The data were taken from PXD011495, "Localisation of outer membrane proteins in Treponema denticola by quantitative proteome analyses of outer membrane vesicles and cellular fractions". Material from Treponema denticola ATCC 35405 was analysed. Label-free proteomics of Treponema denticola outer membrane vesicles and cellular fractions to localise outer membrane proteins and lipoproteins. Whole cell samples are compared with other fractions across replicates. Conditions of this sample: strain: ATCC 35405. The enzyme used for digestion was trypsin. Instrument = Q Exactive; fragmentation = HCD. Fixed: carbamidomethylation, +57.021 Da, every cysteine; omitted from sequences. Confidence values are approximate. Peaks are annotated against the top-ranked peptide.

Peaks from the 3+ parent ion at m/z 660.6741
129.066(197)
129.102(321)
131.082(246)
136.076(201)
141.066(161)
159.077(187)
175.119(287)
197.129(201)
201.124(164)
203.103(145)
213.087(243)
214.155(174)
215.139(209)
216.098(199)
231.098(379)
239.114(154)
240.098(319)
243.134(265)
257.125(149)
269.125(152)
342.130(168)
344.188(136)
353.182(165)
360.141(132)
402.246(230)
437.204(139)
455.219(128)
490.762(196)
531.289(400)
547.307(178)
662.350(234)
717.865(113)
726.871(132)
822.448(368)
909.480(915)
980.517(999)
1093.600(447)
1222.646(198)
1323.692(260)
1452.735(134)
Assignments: 175.119 y1 +R | 402.246 y3 +QV | 531.289 y4 +E | 822.448 y6 +YK | 909.480 y7 +S | 980.517 y8 +A | 490.762 y8²⁺ | 1093.600 y9 +L | 547.307 y9²⁺ | 1222.646 y10 +E | 1323.692 y11 +T | 662.350 y11²⁺ | 1452.735 y12 +E | 726.871 y12²⁺ | 159.077 b2 +AS | 717.865 y12-H2O²⁺ | 141.066 b2-H2O | 269.125 b3-H2O | 131.082 a2 | 203.103 int. ET-CO | 213.087 int. ET-H2O | 215.139 int. LE-CO | 216.098 int. SQ | 231.098 int. ET | 243.134 int. LE | 257.125 int. QQ | 342.130 int. ETE-H2O | 360.141 int. ETE | 136.076 imm(Y)
What it could be: {"ASQQLETELASYKEQVR": 0.99}
Modified residues: none
Monoisotopic mass: 1978.9960 Da
Precursor mass error: +2.3 ppm
Protein match: Uncharacterized protein (TDE_2293, Q73KC5)
Protein positions: 573-589
Taxon: Treponema denticola
Precursor neutral mass: 1979.000 Da
Order not fixed by the main ion series: A1-S2, Q3-L5, Y12-K13, Q15-V16